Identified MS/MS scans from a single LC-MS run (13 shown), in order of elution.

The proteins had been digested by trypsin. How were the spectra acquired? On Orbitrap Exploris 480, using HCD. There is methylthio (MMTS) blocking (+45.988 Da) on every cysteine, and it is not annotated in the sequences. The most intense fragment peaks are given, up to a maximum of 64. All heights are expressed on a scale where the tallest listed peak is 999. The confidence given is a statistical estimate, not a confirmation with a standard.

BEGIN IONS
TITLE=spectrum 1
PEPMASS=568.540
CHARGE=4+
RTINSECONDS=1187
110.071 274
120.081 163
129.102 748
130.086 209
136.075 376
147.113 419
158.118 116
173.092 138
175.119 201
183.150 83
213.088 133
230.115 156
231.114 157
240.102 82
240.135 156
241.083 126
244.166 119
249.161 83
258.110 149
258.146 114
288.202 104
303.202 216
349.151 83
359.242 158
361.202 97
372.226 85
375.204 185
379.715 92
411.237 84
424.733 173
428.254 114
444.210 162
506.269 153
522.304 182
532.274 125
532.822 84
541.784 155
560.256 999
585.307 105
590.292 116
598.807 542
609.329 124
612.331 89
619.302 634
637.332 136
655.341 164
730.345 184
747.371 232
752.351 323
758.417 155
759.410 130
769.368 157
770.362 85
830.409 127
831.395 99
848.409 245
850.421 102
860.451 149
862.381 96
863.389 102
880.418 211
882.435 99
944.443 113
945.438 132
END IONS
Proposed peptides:
#1 KEAVPSHVYANLNTQSNDGVK: confident
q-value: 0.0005
Observed mass: 2270.131 Da
Order not shown by the fragments: K1-E2, A3-V4, P5-S6, N17-D18, G19-V20
Ion assignments: 129.102: y1-H2O+; 619.302: y6+; 598.807: b11++; 147.113: y1+; 136.075: imm. Y; 110.071: imm. H; 848.409: y8+; 747.371: y7+; 303.202: y3+; 130.086: y1-NH3+; 375.204: b7++; 730.345: y7-NH3+; 424.733: b8++; 655.341: b12++; 230.115: int TQ; 240.135: b2-H2O+; 541.784: b10++; 506.269: b9++; 945.438: y9-NH3+; 830.409: y15++; 532.274: y5+; 590.292: b11-NH3++; 258.146: b2+; 428.254: b4+; 944.443: y9-H2O+; 831.395: y8-NH3+; 612.331: b6+; 349.151: int YAN

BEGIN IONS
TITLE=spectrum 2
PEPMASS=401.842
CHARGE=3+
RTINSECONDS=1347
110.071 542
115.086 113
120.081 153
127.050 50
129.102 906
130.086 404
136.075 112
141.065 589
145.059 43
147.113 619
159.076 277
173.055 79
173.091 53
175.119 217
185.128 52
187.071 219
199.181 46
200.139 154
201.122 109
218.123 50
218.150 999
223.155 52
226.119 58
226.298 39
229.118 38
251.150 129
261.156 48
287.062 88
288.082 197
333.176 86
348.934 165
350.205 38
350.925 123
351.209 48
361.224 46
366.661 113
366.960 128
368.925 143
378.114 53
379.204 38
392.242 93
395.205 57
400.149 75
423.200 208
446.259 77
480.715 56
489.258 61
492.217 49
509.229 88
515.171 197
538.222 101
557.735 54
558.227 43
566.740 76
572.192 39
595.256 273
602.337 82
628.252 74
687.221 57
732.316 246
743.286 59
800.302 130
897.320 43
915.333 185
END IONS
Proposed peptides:
#1 ADGDLHCLDAK: confident
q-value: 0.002
Observed mass: 1202.504 Da
Order not shown by the fragments: none
Ion assignments: 218.150: y2+; 129.102: y1-H2O+; 147.113: y1+; 110.071: imm. H; 130.086: y1-NH3+; 159.076: a2+; 595.256: y5+; 732.316: y6+; 187.071: b2+; 423.200: y7++; 288.082: int DGD; 515.171: int DLHC; 200.139: y2-H2O+; 251.150: int LH; 366.661: y6++; 201.122: y2-NH3+; 287.062: int HC; 509.229: y9++; 333.176: y3+; 173.055: int DG; 446.259: y4+; 566.740: y10++; 400.149: int LHC; 480.715: y8++; 557.735: y10-H2O++; 378.114: int CLD; 223.155: int LH-CO; 145.059: int DG-CO; 558.227: y10-NH3++; 229.118: int DL

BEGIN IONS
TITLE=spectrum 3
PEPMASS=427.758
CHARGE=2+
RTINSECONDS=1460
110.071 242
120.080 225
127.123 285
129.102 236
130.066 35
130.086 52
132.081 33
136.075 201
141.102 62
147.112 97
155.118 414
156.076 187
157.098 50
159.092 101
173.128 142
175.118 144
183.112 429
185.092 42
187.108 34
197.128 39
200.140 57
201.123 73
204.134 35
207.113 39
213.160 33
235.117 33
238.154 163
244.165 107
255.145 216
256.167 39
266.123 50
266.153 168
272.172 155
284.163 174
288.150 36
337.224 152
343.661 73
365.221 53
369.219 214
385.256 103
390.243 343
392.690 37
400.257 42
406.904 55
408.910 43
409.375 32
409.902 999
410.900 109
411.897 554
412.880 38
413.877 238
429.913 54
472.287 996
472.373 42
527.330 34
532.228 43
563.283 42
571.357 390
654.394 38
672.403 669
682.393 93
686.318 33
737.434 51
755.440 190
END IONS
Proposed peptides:
#1 VIDAALPR: fairly confident
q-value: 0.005
Observed mass: 853.501 Da
Order not shown by the fragments: none
Ion assignments: 255.145: y2-NH3+; 369.219: y7-H2O++; 755.440: y7+; 272.172: y2+; 175.118: y1+; 385.256: y3+; 737.434: y7-H2O+; 527.330: y5+; 213.160: b2+

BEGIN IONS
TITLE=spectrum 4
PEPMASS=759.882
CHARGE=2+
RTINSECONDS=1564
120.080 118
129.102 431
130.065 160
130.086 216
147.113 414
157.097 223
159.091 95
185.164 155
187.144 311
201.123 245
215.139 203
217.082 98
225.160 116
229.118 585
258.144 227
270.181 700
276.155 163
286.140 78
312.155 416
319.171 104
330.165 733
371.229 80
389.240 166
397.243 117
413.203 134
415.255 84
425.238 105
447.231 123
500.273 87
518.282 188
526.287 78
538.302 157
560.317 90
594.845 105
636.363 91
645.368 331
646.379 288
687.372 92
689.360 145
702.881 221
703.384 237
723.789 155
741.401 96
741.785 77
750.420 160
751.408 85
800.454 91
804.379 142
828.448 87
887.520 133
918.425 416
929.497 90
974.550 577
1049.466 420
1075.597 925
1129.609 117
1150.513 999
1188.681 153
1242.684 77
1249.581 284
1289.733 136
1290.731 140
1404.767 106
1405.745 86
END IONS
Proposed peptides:
#1 GVLVTMNDEIQSGR: confident
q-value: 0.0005
Observed mass: 1517.749 Da
Order not shown by the fragments: G1-V2, S12-R14
Ion assignments: 1150.513: y10+; 270.181: b3+; 129.102: a2+; 1049.466: y9+; 918.425: y8+; 1249.581: y11+; 157.097: b2+; 689.360: y6+; 804.379: y7+; 447.231: y4+; 319.171: y3+; 560.317: y5+
Another precursor seems to contribute: IDTLTSQLKELEK, charge 2, m/z 759.42; its peaks: 147.113: y1+; 229.118: b2+; 276.155: y2+; 330.165: b3+; 389.240: y3+; 518.282: y4+; 646.379: y5+; 887.520: y7+; 974.550: y8+; 1075.597: y9+; 1129.609: b10+; 1188.681: y10+; 1242.684: b11+; 1289.733: y11+

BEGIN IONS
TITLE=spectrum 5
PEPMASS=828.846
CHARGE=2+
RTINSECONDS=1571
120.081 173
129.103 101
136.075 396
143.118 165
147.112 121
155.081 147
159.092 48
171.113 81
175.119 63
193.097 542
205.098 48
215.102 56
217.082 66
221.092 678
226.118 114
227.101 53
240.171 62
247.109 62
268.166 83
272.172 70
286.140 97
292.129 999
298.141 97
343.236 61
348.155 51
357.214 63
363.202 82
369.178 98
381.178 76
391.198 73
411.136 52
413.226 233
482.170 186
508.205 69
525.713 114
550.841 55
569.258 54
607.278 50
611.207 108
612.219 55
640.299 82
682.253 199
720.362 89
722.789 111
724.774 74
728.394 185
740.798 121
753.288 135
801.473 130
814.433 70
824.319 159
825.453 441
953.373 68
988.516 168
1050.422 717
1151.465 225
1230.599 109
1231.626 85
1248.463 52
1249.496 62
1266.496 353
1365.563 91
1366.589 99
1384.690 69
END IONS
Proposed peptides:
#1 GYAVDTPEAAAEACDK: confident
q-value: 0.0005
Observed mass: 1655.677 Da
Order not shown by the fragments: G1-Y2, C14-D15
Ion assignments: 292.129: b3+; 1050.422: y10+; 221.092: b2+; 193.097: a2+; 136.075: imm. Y; 1266.496: y12+; 1151.465: y11+; 682.253: y6+; 482.170: y4+; 143.118: int AV-CO; 824.319: y8+; 753.288: y7+; 147.112: y1+; 525.713: y10++; 611.207: y5+; 129.103: y1-H2O+; 369.178: int PEAA; 286.140: int AVD; 298.141: int PEA; 1365.563: y13+; 363.202: a4+; 171.113: int AV; 391.198: b4+; 953.373: y9+; 217.082: int DT; 215.102: int VD; 569.258: int PEAAAE; 227.101: int PE; 411.136: y3+; 607.278: b6+
Another precursor seems to contribute: ATALVDKDITSDPGIYPPADVQAK, charge 3, m/z 829.10; its peaks: 357.214: b4+; 728.394: y7+; 814.433: b8+; 1384.690: b14+

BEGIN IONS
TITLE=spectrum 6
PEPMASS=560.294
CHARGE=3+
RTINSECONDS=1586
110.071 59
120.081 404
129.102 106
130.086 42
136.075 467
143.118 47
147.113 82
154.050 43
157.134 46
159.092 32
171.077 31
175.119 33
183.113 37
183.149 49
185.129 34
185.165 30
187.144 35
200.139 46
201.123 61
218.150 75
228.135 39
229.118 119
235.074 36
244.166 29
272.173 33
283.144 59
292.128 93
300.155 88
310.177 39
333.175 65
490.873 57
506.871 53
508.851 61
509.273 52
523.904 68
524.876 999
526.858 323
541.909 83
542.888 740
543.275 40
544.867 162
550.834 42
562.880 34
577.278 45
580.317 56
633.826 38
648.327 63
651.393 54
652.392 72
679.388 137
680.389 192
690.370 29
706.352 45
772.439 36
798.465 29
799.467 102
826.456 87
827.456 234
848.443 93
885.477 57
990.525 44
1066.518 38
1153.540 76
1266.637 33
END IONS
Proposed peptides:
#1 IDAILSSMSITEDRK: fairly confident
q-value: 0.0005
Observed mass: 1677.860 Da
Order not shown by the fragments: I1-D2, S7-M8, S9-I10, T11-R14
Ion assignments: 229.118: b2+; 129.102: y1-H2O+; 848.443: y7+; 300.155: b3+; 147.113: y1+; 1153.540: y10+; 648.327: y5+; 201.123: a2+; 577.278: y10++; 130.086: y1-NH3+; 633.826: y11++; 1066.518: y9+; 1266.637: y11+; 690.370: y12++

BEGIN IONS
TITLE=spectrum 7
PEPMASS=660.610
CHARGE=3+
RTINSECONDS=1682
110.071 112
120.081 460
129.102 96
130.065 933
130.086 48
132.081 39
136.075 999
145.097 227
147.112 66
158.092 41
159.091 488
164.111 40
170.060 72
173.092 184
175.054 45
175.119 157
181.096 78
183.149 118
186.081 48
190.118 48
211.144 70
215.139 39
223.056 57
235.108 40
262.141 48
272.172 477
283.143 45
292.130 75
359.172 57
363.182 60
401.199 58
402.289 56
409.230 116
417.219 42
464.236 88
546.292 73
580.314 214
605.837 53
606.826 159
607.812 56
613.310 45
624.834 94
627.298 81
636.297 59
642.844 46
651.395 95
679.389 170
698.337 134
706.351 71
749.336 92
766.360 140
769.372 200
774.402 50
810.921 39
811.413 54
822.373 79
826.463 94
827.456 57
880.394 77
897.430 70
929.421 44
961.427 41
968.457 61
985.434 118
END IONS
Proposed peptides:
#1 TCNFSYSAYQAAYTTDK: confident
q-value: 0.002
Observed mass: 1978.808 Da
Order not shown by the fragments: T1-Y9
Ion assignments: 136.075: imm. Y; 120.081: imm. F; 769.372: y7+; 173.092: y3-H2O++; 698.337: y6+; 129.102: y1-H2O+; 464.236: y4+; 627.298: y5+; 880.394: y8-NH3+; 897.430: y8+; 147.112: y1+; 363.182: y3+; 223.056: a2+; 130.086: y1-NH3+; 262.141: y2+

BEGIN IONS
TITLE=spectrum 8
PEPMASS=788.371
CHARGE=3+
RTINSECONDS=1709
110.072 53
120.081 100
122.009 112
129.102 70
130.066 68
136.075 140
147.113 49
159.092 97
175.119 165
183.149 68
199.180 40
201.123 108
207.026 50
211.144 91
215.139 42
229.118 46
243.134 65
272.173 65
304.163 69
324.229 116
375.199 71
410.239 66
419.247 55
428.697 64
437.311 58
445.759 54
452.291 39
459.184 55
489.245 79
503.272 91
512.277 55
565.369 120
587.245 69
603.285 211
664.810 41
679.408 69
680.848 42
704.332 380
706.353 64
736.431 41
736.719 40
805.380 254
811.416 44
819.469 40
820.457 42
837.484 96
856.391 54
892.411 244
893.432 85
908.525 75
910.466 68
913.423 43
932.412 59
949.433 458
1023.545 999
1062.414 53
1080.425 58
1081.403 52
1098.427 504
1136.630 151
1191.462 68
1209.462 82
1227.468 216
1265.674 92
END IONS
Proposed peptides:
#1 IPLIQNGTADLECGSTTNNAER: confident
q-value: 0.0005
Observed mass: 2362.091 Da
Order not shown by the fragments: I1-P2
Ion assignments: 1023.545: b10+; 1098.427: y10+; 949.433: y9+; 704.332: y6+; 805.380: y7+; 892.411: y8+; 1227.468: y11+; 603.285: y5+; 175.119: y1+; 1136.630: b11+; 565.369: b5+; 324.229: b3+; 201.123: int DL-CO; 837.484: b8+; 1265.674: b12+; 211.144: b2+; 1209.462: y11-H2O+; 489.245: y4+; 908.525: b9+; 375.199: y3+; 679.408: b6+; 304.163: y2+; 183.149: a2+; 243.134: int LE; 932.412: y9-NH3+; 1080.425: y10-H2O+; 437.311: b4+; 1081.403: y10-NH3+; 207.026: int CG; 229.118: int DL; 820.457: b8-NH3+; 215.139: int LE-CO; 736.431: b7+; 819.469: b8-H2O+

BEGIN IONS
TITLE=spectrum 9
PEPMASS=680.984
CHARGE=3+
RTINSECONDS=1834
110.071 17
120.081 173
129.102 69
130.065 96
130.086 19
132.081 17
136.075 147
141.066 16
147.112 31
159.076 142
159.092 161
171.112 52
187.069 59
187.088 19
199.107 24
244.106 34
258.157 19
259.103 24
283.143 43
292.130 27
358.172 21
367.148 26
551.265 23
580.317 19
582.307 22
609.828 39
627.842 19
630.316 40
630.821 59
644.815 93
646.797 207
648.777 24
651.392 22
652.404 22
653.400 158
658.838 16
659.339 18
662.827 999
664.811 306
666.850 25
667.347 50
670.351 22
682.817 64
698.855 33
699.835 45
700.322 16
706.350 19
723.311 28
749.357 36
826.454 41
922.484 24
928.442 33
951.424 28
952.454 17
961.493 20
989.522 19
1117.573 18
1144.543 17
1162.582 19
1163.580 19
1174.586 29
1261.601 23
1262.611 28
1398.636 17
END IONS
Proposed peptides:
#1 DASGNVVGFDKDIGDALCAK: fairly confident
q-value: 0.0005
Observed mass: 2039.930 Da
Order not shown by the fragments: D1-A2, S3-V6, F9-K11, D12-I13, G14-D15, A16-L17, C18-A19
Ion assignments: 120.081: imm. F; 159.076: a2+; 129.102: y1-H2O+; 187.069: b2+; 699.835: y13++; 749.357: y14++; 147.112: y1+; 723.311: y7+; 951.424: y9+; 367.148: y3+; 551.265: y5+; 130.086: y1-NH3+; 1398.636: y13+; 700.322: b8+

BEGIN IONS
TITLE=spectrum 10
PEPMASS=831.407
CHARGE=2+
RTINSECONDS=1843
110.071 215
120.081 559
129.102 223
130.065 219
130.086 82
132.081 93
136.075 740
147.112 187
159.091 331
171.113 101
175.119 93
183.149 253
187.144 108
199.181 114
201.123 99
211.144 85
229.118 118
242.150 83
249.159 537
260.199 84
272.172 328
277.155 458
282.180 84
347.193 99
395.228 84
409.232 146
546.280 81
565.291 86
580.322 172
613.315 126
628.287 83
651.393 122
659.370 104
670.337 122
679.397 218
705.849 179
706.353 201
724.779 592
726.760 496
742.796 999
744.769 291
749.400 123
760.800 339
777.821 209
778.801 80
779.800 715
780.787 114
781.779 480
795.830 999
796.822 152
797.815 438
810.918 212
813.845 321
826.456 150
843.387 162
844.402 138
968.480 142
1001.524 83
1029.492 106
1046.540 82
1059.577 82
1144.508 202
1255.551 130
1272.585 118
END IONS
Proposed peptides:
#1 LYIQDSVYDAFAEK: confident
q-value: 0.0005
Observed mass: 1660.799 Da
Order not shown by the fragments: L1-Y2, S6-V7, Y8-D9, A10-F11, A12-E13
Ion assignments: 136.075: imm. Y; 120.081: imm. F; 249.159: a2+; 277.155: b2+; 129.102: y1-H2O+; 1144.508: y10+; 147.112: y1+; 843.387: y7+; 1255.551: y11-NH3+; 1272.585: y11+; 1029.492: y9+; 347.193: y3+; 565.291: y5+; 628.287: y11-NH3++; 130.086: y1-NH3+

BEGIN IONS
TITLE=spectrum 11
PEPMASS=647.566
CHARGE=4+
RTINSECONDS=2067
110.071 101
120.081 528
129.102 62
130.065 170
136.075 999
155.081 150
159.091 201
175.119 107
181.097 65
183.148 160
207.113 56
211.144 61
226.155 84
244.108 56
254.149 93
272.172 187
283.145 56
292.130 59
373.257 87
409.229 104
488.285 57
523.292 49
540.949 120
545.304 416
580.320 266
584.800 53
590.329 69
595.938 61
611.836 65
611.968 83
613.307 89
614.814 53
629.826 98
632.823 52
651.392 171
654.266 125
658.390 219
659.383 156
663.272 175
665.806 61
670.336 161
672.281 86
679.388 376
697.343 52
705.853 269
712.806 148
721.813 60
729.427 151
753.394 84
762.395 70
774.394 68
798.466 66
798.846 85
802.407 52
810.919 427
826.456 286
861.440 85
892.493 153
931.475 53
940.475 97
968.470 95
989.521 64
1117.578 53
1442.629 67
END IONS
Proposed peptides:
#1 GFIHVDDHCATTVPGVYAIGDVVR: fairly confident
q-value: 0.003
Observed mass: 2586.235 Da
Order not shown by the fragments: G1-T12, P14-G15
Ion assignments: 136.075: imm. Y; 120.081: imm. F; 545.304: y5+; 658.390: y6+; 663.272: b12-H2O++; 892.493: y8+; 729.427: y7+; 712.806: b13-H2O++; 175.119: y1+; 110.071: imm. H; 254.149: int VPG; 373.257: y3+; 672.281: b12++; 798.846: b15++; 1442.629: b13+; 721.813: b13++; 488.285: y4+

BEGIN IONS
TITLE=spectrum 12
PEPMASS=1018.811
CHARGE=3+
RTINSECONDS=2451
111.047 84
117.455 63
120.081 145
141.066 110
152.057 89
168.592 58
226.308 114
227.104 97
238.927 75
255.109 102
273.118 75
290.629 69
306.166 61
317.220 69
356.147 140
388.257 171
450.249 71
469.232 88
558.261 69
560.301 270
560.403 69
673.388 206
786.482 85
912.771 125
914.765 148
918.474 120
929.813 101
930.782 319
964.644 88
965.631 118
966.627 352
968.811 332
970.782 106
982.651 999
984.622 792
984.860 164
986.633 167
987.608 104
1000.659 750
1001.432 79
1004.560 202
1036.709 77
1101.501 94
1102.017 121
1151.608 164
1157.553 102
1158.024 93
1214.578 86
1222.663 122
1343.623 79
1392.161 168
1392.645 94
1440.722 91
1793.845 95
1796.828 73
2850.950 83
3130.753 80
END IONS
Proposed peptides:
#1 GTNPEELIGAAHAGCFSMAFSMILGDAGLK: fairly confident
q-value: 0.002
Observed mass: 3053.411 Da
Order not shown by the fragments: G1-N3, P4-L7, I8-A13, G14-F16, S17-M18, S21-M22, G25-D26, G28-K30
Ion assignments: 560.301: y6+; 673.388: y7+; 1004.560: y10+; 388.257: y4+; 1151.608: y11+; 120.081: imm. F; 356.147: int PEE; 1222.663: y12+; 141.066: b2-H2O+; 1157.553: y23++; 255.109: b3-H2O+; 1793.845: y17+; 1440.722: y14+; 469.232: int PEEL; 786.482: y8+; 273.118: b3+; 450.249: y9-H2O++; 317.220: y3+

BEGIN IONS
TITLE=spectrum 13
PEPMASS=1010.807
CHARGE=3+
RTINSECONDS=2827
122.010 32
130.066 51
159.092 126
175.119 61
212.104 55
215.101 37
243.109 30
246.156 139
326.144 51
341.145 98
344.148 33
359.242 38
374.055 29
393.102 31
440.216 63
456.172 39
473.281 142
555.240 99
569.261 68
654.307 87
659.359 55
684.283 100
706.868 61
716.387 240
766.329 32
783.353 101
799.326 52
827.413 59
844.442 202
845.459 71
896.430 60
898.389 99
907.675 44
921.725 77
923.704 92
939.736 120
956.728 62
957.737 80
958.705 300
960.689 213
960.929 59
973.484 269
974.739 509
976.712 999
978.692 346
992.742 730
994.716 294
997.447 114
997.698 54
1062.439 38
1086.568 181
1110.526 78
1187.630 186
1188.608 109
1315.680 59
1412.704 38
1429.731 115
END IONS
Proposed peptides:
#1 VDPNEVEDVIWGCVNQTLEQGWNIAR: confident
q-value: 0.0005
Observed mass: 3029.399 Da
Order not shown by the fragments: V1-D2, P3-E5, W11-V14
Ion assignments: 973.484: y8+; 716.387: y6+; 844.442: y7+; 1187.630: y10+; 1086.568: y9+; 473.281: y4+; 246.156: y2+; 159.092: imm. W; 1429.731: y12+; 997.447: b9+; 783.353: b7+; 684.283: int PNEVED; 555.240: b5+; 898.389: b8+; 341.145: int PNE; 654.307: b6+; 1110.526: b10+; 569.261: int PNEVE; 440.216: int PNEV; 175.119: y1+; 827.413: y7-NH3+; 1315.680: y11+; 960.929: y16++; 659.359: y5+; 456.172: int DPNE; 1412.704: y12-NH3+; 359.242: y3+; 215.101: b2+; 344.148: int VED; 766.329: b7-NH3+; 393.102: int WGC